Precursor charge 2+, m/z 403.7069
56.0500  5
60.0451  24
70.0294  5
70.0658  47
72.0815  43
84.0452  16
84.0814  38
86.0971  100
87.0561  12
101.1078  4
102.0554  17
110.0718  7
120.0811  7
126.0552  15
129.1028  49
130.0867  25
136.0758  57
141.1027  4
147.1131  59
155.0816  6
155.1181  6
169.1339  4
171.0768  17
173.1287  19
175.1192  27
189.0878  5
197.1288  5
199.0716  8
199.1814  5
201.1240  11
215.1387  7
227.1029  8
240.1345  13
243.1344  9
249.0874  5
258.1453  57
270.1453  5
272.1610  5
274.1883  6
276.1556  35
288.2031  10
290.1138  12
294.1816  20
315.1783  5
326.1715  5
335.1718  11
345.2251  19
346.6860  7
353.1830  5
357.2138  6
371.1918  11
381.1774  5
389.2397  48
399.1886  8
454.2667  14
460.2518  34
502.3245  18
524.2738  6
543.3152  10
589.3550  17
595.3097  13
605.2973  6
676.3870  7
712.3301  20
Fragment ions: {"y1": 147.1131, "y2": 294.1816, "y4": 524.2738, "y5": 595.3097, "y6^2": 346.6860, "y1-H2O": 129.1028, "y1-NH3": 130.0867, "a1": 87.0561, "immonium P": 70.0658, "immonium E-H2O": 84.0452, "immonium K-NH3": 84.0814, "immonium K": 101.1078, "immonium E": 102.0554, "immonium F": 120.0811}
Shortlist:
  NPATEFK [fairly high]
Molecular formula: C36H55N9O12 | Precursor error: +2.8 ppm | Explained intensity: 29% | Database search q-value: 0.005 | Protein: Segregation and condensation protein A (scpA, A0A0B7GYH5) | Residues: 8-14 | Observed mass: 805.399 Da | Residues the ladder does not order: T4-E5

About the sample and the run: Conditions of this sample: organism: Treponema phagedenis; material: cell pellet. Proteins were cut into peptides with trypsin. The instrument used was Q Exactive.